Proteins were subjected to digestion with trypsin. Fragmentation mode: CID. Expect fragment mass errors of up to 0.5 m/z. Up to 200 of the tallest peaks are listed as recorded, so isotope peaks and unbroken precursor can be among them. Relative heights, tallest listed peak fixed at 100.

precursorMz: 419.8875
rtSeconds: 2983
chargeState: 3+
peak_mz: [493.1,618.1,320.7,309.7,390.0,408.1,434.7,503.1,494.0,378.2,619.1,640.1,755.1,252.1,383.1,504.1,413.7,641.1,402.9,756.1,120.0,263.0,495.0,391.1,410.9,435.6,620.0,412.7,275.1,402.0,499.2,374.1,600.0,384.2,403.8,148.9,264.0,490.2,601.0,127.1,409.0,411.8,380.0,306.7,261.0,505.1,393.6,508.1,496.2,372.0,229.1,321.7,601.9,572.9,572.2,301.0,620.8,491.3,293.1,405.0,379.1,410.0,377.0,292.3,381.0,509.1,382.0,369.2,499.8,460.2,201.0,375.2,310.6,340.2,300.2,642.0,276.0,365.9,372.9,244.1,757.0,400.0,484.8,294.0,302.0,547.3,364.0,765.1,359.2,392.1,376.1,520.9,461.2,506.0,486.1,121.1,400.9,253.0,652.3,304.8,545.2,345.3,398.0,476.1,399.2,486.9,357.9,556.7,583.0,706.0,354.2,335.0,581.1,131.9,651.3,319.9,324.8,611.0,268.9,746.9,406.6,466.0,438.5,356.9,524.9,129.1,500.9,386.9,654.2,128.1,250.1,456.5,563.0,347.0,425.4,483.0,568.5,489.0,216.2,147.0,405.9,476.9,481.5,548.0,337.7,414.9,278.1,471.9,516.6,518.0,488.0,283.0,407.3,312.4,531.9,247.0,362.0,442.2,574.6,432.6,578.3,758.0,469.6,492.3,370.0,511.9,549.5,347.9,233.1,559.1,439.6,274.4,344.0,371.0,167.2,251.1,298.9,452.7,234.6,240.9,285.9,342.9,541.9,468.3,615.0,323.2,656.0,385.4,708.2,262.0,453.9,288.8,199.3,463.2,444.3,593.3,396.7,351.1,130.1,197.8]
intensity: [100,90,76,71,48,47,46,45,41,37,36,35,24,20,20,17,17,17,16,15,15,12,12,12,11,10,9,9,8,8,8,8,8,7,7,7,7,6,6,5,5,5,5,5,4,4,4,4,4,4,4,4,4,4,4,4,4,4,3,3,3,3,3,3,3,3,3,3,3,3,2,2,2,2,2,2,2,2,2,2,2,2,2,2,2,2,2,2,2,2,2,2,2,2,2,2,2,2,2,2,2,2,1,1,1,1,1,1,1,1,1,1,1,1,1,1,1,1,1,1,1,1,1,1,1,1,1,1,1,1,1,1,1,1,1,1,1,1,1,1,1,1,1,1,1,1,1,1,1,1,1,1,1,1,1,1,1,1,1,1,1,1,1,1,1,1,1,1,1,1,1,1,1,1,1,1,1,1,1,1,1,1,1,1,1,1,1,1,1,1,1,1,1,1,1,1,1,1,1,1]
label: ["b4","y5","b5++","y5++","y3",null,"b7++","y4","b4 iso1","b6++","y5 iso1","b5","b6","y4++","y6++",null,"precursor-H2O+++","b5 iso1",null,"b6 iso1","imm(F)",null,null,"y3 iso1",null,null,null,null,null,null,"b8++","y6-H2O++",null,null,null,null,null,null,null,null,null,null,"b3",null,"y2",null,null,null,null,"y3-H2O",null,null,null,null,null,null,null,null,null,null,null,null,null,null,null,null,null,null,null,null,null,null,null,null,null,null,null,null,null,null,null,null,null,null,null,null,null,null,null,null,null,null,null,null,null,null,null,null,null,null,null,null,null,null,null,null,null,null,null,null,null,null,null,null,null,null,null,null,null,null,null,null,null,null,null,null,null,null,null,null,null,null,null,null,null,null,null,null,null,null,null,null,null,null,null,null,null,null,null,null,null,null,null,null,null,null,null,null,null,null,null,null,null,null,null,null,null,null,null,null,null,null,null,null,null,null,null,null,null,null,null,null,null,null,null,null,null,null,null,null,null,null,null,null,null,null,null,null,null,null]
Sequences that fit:
  HIELFDLENK [very high]
Modifications: none | Molecular formula: C57H88N14O18 | Precursor mass error: +0.5 ppm | Explained intensity: 63% | Cleavages seen: 6 of 9 | Neutral mass: 1256.641 Da | Order taken from the database: H1-E3, N9-K10